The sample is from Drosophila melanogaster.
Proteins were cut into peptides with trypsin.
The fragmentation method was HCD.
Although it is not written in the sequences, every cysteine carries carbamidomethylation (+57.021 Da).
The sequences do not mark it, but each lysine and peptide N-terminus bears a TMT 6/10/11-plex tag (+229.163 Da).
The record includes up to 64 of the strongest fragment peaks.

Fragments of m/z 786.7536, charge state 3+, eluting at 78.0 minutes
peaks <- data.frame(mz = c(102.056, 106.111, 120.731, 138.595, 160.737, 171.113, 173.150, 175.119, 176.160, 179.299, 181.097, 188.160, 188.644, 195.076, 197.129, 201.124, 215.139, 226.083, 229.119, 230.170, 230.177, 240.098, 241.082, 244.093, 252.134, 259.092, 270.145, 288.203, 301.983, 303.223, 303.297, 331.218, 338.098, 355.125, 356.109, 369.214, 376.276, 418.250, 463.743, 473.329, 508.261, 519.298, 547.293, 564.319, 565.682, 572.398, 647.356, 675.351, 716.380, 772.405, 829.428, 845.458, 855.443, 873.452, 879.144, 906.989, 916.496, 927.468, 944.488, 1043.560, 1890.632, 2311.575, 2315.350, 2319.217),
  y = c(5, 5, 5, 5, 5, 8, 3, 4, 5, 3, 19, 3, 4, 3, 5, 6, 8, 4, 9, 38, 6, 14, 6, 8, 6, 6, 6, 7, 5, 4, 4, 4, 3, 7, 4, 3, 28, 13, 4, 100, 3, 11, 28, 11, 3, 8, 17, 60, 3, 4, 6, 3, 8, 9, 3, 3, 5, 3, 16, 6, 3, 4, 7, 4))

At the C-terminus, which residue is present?
It is lysine (K).

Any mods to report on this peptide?
No modification to report.

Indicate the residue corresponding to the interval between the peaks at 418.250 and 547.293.
Delta = 129.043; match: glutamate (E) (residue mass 129.043).

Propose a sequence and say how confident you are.
TSEQPTAVEEIEQDVPK
Estimated confidence: very high

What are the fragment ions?
m/z 376.276: y1 +K
m/z 188.644: y1(2+)
m/z 473.329: y2 +P
m/z 572.398: y3 +V
m/z 331.218: b1 +T
m/z 418.250: b2 +S
m/z 547.293: b3 +E
m/z 675.351: b4 +Q
m/z 772.405: b5 +P
m/z 873.452: b6 +T
m/z 944.488: b7 +A
m/z 1043.560: b8 +V
m/z 855.443: b6-18
m/z 927.468: b7-17
m/z 303.223: a1
m/z 519.298: a3
m/z 647.356: a4
m/z 845.458: a6
m/z 916.496: a7
m/z 171.113: internal-AV
m/z 197.129: internal-VP
m/z 201.124: internal-VE-28
m/z 229.119: internal-VE
m/z 241.082: internal-EE-18
m/z 244.093: internal-QD
m/z 252.134: internal-PTA-18
m/z 259.092: internal-EE
m/z 270.145: internal-PTA
m/z 369.214: internal-PTAV
m/z 102.056: immonium E
m/z 230.170: tag ion